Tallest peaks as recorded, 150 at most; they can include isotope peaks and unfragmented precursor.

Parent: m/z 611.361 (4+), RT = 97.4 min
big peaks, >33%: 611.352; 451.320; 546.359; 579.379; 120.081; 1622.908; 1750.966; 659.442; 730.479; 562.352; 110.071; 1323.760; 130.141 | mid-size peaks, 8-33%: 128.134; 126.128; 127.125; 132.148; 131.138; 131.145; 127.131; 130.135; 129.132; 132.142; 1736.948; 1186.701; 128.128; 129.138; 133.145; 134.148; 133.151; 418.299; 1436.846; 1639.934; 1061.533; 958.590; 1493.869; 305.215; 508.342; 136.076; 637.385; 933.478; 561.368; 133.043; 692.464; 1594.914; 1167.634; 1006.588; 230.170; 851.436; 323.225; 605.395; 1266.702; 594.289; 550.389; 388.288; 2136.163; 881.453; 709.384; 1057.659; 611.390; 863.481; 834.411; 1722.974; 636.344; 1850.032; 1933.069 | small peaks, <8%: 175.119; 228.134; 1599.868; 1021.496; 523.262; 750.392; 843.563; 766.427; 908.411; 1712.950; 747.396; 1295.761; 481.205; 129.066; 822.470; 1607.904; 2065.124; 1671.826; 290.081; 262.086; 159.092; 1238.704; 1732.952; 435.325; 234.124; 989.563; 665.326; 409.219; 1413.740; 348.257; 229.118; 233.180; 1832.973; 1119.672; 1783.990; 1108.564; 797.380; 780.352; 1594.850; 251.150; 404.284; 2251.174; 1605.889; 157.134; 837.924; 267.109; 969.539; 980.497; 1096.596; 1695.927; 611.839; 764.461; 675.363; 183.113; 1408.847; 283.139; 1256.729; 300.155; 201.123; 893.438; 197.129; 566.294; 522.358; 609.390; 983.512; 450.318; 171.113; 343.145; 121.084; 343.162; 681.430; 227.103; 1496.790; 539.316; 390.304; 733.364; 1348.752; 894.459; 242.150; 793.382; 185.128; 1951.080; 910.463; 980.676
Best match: [TMTpro]-LQLALDVEHLGEQIQK[TMTpro], very high, 99%
Mods: a TMTpro tag on the N-terminus and a TMTpro tag on K16
Bond coverage: 15 of 15
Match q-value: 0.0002
Protein's organism: Rattus norvegicus
Assigned peaks: y1 = 451.320 | y2 = 579.379 | y3 = 692.464 | y6 = 1006.588 | y7 = 1119.672 | y8 = 1256.729 | y11 = 1599.868 | y12 = 1712.950 | y13 = 1783.990 | b1 = 418.299 | b2 = 546.359 | b3 = 659.442 | b4 = 730.479 | b5 = 843.563 | b6 = 958.590 | b7 = 1057.659 | b8 = 1186.701 | b9 = 1323.760 | b10 = 1436.846 | b11 = 1493.869 | b12 = 1622.908 | b13 = 1750.966 | y2-H2O = 561.368 | y2-NH3 = 562.352 | y6-NH3 = 989.563 | y12-NH3 = 1695.927 | b12-NH3 = 1605.889 | b13-H2O = 1732.952 | a1 = 390.304 | a9 = 1295.761 | a10 = 1408.847 | a12 = 1594.914 | a13 = 1722.974 | internal LA-CO = 157.134 | internal LG = 171.113 | internal LA = 185.128 | internal LD-CO = 201.123 | internal LD = 229.118 | internal QL = 242.150 | internal HL = 251.150 | internal EH = 267.109 | internal ALD = 300.155 | internal DVEH = 481.205 | immonium H = 110.071 | tag ion = 305.215 | reporter = 126.128 | reporter = 127.125 | reporter = 127.131 | reporter = 128.128 | reporter = 128.134 | reporter = 129.132 | reporter = 129.138 | reporter = 130.135 | reporter = 130.141 | reporter = 131.138 | reporter = 131.145 | reporter = 132.142 | reporter = 132.148 | reporter = 133.145 | reporter = 133.151 | reporter = 134.148

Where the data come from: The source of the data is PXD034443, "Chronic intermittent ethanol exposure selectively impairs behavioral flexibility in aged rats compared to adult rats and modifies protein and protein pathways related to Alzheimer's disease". The analysed material came from Rattus norvegicus. Conditions of this sample: material: hippocampus; time: young adult (8 weeks old at start); tmt mix: ethanol gavage and water gavage rats; fraction: 6. The peptides come from proteins digested with trypsin. The instrument in this experiment was Q Exactive HF.